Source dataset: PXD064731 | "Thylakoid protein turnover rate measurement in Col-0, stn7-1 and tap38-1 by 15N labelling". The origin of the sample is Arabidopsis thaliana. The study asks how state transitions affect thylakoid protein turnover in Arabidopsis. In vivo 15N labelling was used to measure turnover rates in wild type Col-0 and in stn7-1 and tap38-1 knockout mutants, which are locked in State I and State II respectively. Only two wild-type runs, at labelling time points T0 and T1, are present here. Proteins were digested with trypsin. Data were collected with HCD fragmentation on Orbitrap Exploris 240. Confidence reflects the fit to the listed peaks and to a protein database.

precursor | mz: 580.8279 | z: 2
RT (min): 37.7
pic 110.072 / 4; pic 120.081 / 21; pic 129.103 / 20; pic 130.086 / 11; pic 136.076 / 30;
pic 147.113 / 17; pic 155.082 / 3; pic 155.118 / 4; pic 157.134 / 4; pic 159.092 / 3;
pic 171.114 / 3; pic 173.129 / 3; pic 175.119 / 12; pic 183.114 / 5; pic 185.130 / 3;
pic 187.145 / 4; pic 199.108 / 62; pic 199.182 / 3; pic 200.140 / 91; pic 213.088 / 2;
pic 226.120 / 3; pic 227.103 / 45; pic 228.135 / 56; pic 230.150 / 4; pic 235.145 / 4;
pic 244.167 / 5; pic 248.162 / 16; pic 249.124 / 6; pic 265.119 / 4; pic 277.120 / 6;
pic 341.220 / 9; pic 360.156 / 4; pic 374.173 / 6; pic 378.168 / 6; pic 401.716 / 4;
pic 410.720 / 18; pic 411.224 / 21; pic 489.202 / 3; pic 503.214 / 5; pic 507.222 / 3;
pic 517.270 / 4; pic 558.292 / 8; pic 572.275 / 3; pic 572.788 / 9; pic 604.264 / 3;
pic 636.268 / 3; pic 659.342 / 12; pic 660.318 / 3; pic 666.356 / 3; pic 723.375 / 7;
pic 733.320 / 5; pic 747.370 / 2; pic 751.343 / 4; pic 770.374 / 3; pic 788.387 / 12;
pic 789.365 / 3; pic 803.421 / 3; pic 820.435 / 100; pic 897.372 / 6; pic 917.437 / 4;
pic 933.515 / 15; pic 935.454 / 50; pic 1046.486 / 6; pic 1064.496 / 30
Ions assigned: 175.119 y1, 666.356 y5, 723.375 y6, 820.435 y7, 410.720 y7++, 933.515 y8, 228.135 b2, 341.220 b3, 401.716 y7-H2O++, 200.140 a2, 155.082 internal PG, 265.119 internal TY, 136.076 immonium Y
Ranking:
1) NIIPGTYNIR: secure
Modifications: none; Formula: C52H85N15O15; Theoretical neutral mass: 1159.6350 Da; Error: +5.4 ppm; Explained intensity: 42%; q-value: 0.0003; Observed mass: 1159.641 Da; Order not shown by the fragments: N1-I2, T6-I9